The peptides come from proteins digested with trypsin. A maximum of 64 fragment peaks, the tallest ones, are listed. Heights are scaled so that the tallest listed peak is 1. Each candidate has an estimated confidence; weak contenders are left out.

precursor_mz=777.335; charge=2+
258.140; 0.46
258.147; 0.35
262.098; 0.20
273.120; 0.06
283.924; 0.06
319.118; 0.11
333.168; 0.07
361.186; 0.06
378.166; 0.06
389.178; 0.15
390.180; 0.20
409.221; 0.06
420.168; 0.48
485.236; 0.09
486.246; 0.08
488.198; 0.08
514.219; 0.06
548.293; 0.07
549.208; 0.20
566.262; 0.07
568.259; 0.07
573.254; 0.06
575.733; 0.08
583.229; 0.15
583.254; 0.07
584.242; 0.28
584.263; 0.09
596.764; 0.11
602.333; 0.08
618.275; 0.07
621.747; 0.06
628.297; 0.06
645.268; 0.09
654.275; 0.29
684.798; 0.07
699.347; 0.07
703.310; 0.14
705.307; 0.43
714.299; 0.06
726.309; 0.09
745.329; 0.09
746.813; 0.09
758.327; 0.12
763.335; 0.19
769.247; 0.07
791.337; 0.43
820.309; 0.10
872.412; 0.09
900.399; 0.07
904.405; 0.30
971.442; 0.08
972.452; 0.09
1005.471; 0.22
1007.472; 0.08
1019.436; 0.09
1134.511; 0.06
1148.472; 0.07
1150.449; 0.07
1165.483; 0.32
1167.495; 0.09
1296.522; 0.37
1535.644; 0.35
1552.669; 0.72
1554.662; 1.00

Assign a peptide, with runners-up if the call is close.
SGIMC[Carbamidomethyl]TIHAYTGDQ - secure

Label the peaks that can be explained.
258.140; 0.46 none
258.147; 0.35 b3
262.098; 0.20 y2
273.120; 0.06 none
283.924; 0.06 none
319.118; 0.11 y3
333.168; 0.07 none
361.186; 0.06 a4
378.166; 0.06 none
389.178; 0.15 b4
390.180; 0.20 none
409.221; 0.06 none
420.168; 0.48 y4
485.236; 0.09 none
486.246; 0.08 none
488.198; 0.08 none
514.219; 0.06 none
548.293; 0.07 none
549.208; 0.20 b5
566.262; 0.07 none
568.259; 0.07 none
573.254; 0.06 none
575.733; 0.08 none
583.229; 0.15 y5
583.254; 0.07 y10²⁺
584.242; 0.28 none
584.263; 0.09 none
596.764; 0.11 none
602.333; 0.08 none
618.275; 0.07 b11²⁺
621.747; 0.06 none
628.297; 0.06 none
645.268; 0.09 none
654.275; 0.29 y6
684.798; 0.07 none
699.347; 0.07 none
703.310; 0.14 none
705.307; 0.43 y12²⁺
714.299; 0.06 none
726.309; 0.09 none
745.329; 0.09 b7-H2O
746.813; 0.09 none
758.327; 0.12 none
763.335; 0.19 b7
769.247; 0.07 none
791.337; 0.43 y7
820.309; 0.10 none
872.412; 0.09 none
900.399; 0.07 b8
904.405; 0.30 y8
971.442; 0.08 b9
972.452; 0.09 b9 isotope
1005.471; 0.22 y9
1007.472; 0.08 none
1019.436; 0.09 none
1134.511; 0.06 b10
1148.472; 0.07 y10-NH3
1150.449; 0.07 none
1165.483; 0.32 y10
1167.495; 0.09 none
1296.522; 0.37 y11
1535.644; 0.35 none
1552.669; 0.72 none
1554.662; 1.00 none

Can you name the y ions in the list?
y2, y3, y4, y5, y6, y7, y8, y9, y10, y11 and y12.

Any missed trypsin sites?
No missed sites.

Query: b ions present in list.
b3, b4, b5, b7, b8, b9, b10 and b11.

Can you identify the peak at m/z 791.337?
You are looking at y7 at m/z 791.337, which corresponds to the last 7 residues (HAYTGDQ), charge 1+.